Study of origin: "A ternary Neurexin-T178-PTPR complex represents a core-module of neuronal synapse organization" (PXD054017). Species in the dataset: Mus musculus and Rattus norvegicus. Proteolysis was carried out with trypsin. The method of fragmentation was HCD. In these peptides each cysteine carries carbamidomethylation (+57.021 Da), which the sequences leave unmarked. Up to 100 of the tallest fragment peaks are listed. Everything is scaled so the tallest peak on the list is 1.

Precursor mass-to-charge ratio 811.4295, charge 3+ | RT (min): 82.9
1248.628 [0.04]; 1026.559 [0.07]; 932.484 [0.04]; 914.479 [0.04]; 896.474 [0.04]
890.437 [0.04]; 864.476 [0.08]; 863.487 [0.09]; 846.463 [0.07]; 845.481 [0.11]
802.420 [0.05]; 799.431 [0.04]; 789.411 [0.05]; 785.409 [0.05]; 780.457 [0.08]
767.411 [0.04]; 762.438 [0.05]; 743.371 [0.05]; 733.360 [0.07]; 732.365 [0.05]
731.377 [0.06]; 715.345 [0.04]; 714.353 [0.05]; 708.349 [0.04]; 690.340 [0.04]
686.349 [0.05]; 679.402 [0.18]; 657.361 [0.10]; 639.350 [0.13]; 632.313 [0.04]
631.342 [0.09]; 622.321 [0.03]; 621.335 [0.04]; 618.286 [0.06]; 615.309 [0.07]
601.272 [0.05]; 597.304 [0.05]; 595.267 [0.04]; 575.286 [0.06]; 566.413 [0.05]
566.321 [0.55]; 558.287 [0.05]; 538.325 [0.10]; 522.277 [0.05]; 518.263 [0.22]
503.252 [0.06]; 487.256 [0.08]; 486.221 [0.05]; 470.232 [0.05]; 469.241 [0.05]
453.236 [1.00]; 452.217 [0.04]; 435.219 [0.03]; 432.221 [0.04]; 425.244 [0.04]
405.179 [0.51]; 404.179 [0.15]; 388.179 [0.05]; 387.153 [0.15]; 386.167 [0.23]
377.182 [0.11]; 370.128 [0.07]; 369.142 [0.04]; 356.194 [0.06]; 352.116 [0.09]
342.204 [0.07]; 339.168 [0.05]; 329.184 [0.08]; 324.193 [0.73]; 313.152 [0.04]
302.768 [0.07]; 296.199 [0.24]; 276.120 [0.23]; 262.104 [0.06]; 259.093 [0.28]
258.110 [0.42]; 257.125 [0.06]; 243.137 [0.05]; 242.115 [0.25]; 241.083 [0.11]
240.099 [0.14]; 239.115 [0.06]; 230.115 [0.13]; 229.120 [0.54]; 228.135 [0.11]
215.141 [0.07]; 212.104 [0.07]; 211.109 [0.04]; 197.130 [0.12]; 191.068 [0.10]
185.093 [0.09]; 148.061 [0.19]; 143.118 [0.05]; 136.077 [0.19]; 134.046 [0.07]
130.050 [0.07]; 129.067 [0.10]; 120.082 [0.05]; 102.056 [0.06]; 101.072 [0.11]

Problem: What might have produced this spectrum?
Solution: {"[Gln->pyro-Glu]-QIVEILTTYASAVGIGTTQVQQE": "99%"}

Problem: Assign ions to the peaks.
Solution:
  453.236 b4
  324.193 b3
  566.321 b5
  229.120 VE internal
  258.110 y2-H2O
  259.093 y2-NH3
  296.199 a3
  276.120 y2
  386.167 y3-H2O
  148.061 y1
  136.077 imm Y
  679.402 b6
  387.153 y3-NH3
  404.179 y3
  230.115 TQ internal
  197.130 a2
  228.135 QV internal
  101.072 imm Q
  538.325 a5
  863.487 b8-H2O
  329.184 TQV internal
  864.476 b8-NH3
  780.457 b7
  212.104 TQ-H2O internal
  1026.559 b9-H2O
  215.141 LT internal
  342.204 IVE internal
  130.050 y1-H2O
  257.125 QQ internal
  503.252 y4
  356.194 QVQ internal
  102.056 imm E
  762.438 b7-H2O
  486.221 y4-NH3
  243.137 EI internal
  425.244 a4
  211.109 VE-H2O internal

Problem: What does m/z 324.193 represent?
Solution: Peak m/z 324.193 -> b3: the first 3 residues (QIV), charge 1+.